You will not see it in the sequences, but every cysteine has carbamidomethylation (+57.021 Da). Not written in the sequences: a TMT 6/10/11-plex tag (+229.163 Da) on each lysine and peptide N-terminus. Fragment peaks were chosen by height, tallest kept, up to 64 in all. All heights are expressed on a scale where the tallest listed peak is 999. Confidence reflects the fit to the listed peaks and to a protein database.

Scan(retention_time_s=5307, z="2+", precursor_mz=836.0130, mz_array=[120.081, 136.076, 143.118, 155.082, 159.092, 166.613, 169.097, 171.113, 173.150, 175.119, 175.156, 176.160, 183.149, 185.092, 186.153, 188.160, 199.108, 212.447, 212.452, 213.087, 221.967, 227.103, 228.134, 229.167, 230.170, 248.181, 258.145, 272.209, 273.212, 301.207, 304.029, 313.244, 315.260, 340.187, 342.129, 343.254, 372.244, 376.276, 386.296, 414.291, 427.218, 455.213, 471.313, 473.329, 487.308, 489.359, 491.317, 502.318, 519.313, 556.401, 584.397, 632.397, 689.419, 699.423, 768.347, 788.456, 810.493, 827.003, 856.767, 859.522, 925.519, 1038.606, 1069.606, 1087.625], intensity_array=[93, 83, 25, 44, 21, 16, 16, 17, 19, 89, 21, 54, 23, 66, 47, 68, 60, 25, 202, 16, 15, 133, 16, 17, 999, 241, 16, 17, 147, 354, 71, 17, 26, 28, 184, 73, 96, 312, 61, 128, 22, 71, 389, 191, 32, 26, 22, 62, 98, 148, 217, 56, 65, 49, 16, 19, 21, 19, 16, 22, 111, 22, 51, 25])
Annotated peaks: {"immonium F": 120.08, "internal GIG": 228.13, "cleaved tag": 230.17, "a_1": 273.21, "b_1": 301.21, "internal LPE": 340.19, "b_2": 372.24, "y_1": 376.28, "y_2": 473.33, "a_3": 491.32, "b_3": 519.31, "b_4": 632.40, "b_5": 689.42, "y_4": 699.42, "prec-18(2+)": 827.00, "b_7": 859.52}
Call: AAFIGIGLPEPK - 0.99
Mods: only the fixed ones; Calculated monoisotopic mass: 1670.0173 Da; Bonds covered: 9 of 11; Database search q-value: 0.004; From protein: Dihydropyrimidine dehydrogenase [NADP(+)] (Dpyd, Q8CHR6); Position in protein: 278-289; Species: Mus musculus; Neutral mass: 1670.011 Da; Residues whose order the peaks leave open: I6-G7, P9-E10

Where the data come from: Taxonomy: Mus musculus. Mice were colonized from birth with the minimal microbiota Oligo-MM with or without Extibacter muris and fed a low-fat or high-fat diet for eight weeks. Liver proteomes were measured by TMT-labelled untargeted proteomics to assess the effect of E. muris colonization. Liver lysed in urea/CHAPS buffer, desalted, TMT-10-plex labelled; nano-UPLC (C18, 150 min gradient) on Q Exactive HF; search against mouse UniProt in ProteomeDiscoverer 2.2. Conditions of this sample: material: liver. Peptides were generated by digestion with trypsin. The experiment used Q Exactive HF as its mass spectrometer.